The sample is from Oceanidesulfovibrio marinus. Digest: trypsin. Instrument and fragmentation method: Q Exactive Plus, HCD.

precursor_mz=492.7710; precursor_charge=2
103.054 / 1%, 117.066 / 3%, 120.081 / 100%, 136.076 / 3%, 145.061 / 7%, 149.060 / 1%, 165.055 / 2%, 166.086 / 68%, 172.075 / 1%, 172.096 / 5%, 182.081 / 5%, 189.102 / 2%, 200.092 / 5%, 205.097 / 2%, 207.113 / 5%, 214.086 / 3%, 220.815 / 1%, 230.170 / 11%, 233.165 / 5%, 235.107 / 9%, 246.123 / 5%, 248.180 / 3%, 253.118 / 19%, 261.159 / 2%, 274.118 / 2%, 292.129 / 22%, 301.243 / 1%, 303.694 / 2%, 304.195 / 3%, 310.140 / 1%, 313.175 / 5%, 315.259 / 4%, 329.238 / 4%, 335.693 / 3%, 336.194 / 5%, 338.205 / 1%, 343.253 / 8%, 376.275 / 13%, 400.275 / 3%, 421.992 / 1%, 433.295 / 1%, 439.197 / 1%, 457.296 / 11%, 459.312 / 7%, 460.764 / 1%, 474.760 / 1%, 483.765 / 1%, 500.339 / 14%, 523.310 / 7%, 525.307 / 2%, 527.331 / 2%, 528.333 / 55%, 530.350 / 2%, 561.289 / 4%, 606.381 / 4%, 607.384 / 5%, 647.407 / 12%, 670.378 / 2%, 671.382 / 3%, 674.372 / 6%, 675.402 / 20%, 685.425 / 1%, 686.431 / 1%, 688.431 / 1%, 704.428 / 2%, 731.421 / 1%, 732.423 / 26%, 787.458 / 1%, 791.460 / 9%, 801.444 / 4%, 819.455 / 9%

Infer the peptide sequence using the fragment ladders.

For the precursor at m/z 492.7710 in charge state 2+, the neutral mass is 983.527 Da.

With water plus a proton (19.018) as the starting point, the y ladder from the C-terminus reads:
y1 166.086: +147.068 = F
y2 253.118: +87.032 = S
y3 310.140: +57.022 = G
From the last y ion to the intact peptide (MH+): 674.39 = a gap that this step does not resolve

b ions, from the N-terminus, starting at a proton (1.007):
b1 343.253: +342.246 = L/I with the terminal +229.16
b2 400.275: +57.022 = G
b3 457.296: +57.021 = G
b4 528.333: +71.037 = A
b5 675.402: +147.069 = F
b6 732.423: +57.021 = G
b7 819.455: +87.032 = S
Whole peptide (MH+, less water) minus the last b ion: 147.07 = F

Sequence matched: [TMT6plex]-IGGAFGSF (theoretical mass 983.528 Da). The masses do not tell L from I, so that choice is not read from the ladders.

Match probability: 99%
Ions assigned:
| m/z | ion |
|---|---|
| 120.081 | imm(F) |
| 166.086 | y1 |
| 528.333 | b4 |
| 732.423 | b6 |
| 292.129 | y3-H2O |
| 675.402 | b5 |
| 253.118 | y2 |
| 500.339 | a4 |
| 647.407 | a5 |
| 230.170 | cleaved tag |
| 457.296 | b3 |
| 791.460 | a7 |
| 235.107 | y2-H2O |
| 819.455 | b7 |
| 343.253 | b1 |
| 145.061 | internal GS |
| 315.259 | a1 |
| 801.444 | b7-H2O |
| 117.066 | internal GS-CO |
| 400.275 | b2 |
| 205.097 | internal FG |
| 704.428 | a6 |
| 483.765 | precursor-H2O^2+ |
| 439.197 | y4-H2O |
| 310.140 | y3 |